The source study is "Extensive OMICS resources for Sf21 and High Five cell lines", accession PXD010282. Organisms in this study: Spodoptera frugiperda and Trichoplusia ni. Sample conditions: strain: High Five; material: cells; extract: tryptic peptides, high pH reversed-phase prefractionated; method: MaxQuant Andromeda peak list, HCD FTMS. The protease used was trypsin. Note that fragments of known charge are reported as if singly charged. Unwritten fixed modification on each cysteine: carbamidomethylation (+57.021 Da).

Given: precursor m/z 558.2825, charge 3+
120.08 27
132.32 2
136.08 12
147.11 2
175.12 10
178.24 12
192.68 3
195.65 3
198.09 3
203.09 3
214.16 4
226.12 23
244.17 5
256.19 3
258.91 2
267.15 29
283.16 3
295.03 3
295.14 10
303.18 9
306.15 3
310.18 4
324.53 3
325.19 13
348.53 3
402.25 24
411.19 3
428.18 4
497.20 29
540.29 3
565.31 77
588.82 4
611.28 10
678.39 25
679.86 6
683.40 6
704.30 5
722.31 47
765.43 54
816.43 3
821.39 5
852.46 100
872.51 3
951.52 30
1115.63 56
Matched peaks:
- 175.12: y1 +R
- 303.18: y2 +Q
- 402.25: y3 +V
- 565.31: y4 +Y
- 283.16: y4++
- 678.39: y5 +L
- 765.43: y6 +S
- 852.46: y7 +S
- 951.52: y8 +V
- 588.82: y10++ +PQ
- 295.14: b2 +FF
- 497.20: b4 +SD
- 722.31: b6 +PQ
- 821.39: b7 +V
- 704.30: b6-H2O
- 267.15: a2
- 226.12: internal PQ
- 325.19: internal PQV
- 428.18: internal SDPQ
- 120.08: imm(F)
- 136.08: imm(Y)
Interpretation: FFSDPQVSSLYVQR
Confidence: high, 99%
Modified residues: none
Elemental formula: C77H113N19O23
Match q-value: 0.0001
Order not shown by the fragments: S3-D4, P5-Q6